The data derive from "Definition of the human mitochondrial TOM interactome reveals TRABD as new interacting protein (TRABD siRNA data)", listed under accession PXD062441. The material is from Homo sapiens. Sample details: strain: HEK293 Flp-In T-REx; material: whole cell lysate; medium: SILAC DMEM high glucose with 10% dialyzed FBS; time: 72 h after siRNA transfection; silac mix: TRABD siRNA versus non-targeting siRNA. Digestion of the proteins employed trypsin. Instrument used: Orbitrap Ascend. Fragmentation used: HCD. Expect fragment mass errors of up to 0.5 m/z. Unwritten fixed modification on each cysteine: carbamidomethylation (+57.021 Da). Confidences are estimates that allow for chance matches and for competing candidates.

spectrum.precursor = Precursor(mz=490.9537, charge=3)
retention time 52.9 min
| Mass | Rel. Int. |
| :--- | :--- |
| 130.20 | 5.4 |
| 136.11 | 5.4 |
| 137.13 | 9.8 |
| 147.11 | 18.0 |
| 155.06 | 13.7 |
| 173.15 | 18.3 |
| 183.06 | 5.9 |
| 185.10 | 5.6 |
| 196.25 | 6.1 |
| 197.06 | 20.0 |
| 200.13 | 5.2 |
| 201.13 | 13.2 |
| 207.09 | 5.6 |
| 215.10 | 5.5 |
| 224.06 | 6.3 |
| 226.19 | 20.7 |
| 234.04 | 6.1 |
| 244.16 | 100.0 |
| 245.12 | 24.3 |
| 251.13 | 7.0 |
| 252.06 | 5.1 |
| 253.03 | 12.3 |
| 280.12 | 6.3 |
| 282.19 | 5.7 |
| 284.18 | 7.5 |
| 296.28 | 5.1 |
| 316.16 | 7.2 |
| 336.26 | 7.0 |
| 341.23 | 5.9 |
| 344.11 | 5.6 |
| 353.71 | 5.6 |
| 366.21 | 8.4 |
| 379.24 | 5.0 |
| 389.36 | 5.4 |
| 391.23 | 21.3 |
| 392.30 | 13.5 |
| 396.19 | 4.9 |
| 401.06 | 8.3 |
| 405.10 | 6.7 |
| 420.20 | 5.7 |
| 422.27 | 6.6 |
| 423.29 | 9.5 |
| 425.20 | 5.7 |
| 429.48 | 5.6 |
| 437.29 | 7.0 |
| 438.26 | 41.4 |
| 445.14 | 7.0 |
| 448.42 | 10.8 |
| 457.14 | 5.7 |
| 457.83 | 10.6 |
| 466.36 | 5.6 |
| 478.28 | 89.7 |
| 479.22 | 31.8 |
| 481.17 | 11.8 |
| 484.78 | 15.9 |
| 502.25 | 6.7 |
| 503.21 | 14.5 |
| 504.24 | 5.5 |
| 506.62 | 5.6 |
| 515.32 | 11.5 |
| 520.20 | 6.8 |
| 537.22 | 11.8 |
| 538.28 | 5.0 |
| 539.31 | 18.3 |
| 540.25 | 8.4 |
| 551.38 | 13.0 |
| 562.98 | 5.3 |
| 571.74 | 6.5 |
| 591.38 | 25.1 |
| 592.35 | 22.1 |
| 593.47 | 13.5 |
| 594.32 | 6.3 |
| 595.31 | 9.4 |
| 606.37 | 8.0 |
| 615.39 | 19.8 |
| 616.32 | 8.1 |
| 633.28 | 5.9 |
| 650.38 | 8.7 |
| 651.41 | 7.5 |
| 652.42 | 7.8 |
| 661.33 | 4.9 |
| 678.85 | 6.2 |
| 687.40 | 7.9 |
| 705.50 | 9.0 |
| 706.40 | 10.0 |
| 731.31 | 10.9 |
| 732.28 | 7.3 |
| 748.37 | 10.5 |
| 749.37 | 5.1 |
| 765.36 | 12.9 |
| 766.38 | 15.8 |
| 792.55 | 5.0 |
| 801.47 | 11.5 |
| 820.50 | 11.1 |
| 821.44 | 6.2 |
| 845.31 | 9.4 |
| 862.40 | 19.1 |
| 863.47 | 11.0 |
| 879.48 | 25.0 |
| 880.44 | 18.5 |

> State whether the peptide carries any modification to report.
Yes. Mods: a heavy SILAC label on K8 and a heavy SILAC label on K13.

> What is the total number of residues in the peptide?
It has 13 residues.

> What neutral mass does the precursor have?
1469.839 Da. Working: subtract the proton mass 1.00728 from the m/z, then multiply by 3.

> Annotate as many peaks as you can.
{"137.13": "y1-H2O", "155.06": "y1", "284.18": "y2", "341.23": "y3", "438.26": "y4", "457.83": "y8^2", "515.32": "y9^2", "539.31": "b5-H2O", "540.25": "b5-H2O isotope", "551.38": "y5", "615.39": "y11^2", "687.40": "y6", "801.47": "y7"}

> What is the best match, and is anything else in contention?
QLSLDINK[Label:13C(6)15N(2)]LPGEK[Label:13C(6)15N(2)] (prob. 99%)